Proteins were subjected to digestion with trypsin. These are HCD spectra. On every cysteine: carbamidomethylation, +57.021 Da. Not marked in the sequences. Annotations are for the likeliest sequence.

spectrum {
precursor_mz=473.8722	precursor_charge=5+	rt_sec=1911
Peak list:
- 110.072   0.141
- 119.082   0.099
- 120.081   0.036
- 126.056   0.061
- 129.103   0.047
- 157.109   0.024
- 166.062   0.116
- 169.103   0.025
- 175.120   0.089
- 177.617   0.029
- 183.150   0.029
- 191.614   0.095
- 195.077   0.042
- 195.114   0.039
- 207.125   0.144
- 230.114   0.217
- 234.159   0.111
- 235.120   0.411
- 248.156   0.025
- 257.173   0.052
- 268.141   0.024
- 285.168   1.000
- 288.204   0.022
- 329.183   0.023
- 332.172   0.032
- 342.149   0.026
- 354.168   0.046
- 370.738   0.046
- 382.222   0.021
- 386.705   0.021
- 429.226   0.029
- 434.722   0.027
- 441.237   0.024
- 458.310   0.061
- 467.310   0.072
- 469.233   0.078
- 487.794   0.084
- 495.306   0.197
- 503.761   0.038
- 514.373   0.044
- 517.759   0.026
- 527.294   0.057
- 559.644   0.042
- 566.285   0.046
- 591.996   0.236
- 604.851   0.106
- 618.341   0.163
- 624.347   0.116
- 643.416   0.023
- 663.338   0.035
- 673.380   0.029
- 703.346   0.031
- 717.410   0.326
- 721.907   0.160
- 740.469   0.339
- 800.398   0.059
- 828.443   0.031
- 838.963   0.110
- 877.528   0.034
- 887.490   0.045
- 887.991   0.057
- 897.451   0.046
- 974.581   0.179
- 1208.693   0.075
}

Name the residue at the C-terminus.
That is arginine (R).

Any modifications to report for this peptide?
The answer is no.

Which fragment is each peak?
175.120 y1 +R, 288.204 y2 +L, 514.373 y4 +LL, 643.416 y5 +E, 740.469 y6 +P, 370.738 y6²⁺, 877.528 y7 +H, 974.581 y8 +P, 487.794 y8²⁺, 1208.693 y10 +PH, 604.851 y10²⁺, 673.380 y11²⁺ +H, 721.907 y12²⁺ +P, 527.294 y13³⁺ +H, 838.963 y14²⁺ +P, 559.644 y14³⁺, 887.490 y15²⁺ +P, 591.996 y15³⁺, 624.347 y16³⁺ +P, 285.168 b2 +RQ, 382.222 b3 +P, 191.614 b3²⁺, 495.306 b4 +L, 248.156 b4²⁺, 157.109 y1-H2O, 268.141 b2-NH3, 257.173 a2, 467.310 a4, 195.114 int PP, 207.125 int PH-CO, 235.120 int PH, 332.172 int PPH, 429.226 int PPPH, 469.233 int PHPH, 566.285 int PPHPH, 663.338 int PPPHPH, 703.346 int PHPHPH, 110.072 immonium H, 887.991 y15²⁺ iso1

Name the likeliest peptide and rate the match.
RQPLPPPHPHPHPHPELLLR (99%)
Apparently also in the isolation window: TQVCGILR [z=2] - 230.114 b2, 329.183 b3, 458.310 y4, 618.341 y5, 717.410 y6